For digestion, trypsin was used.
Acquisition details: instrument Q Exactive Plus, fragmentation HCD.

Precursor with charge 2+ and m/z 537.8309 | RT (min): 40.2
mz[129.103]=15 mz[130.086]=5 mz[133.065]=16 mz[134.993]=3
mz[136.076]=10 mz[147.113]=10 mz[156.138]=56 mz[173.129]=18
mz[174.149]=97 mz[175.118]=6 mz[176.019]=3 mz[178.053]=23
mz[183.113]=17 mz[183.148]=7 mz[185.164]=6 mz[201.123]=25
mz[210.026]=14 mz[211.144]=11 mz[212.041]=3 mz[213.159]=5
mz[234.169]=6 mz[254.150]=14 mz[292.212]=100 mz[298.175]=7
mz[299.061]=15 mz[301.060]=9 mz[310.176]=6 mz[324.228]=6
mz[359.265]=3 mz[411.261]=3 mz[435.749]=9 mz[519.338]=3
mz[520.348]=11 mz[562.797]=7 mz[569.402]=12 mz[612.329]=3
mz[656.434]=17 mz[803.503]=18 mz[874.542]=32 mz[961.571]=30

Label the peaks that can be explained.
147.113 = y1; 359.265 = y3; 569.402 = y5; 656.434 = y6; 803.503 = y7; 874.542 = y8; 961.571 = y9; 201.123 = b2; 129.103 = y1-H2O; 130.086 = y1-NH3; 183.113 = b2-H2O; 254.150 = b3-H2O; 173.129 = a2; 298.175 = internal-SPL; 324.228 = internal-PLL; 411.261 = internal-SPLL

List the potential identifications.
ISAFSPLLVK, 0.99

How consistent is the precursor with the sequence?
The calculated m/z equals 537.8315; accordingly, the error equals -1.1 ppm.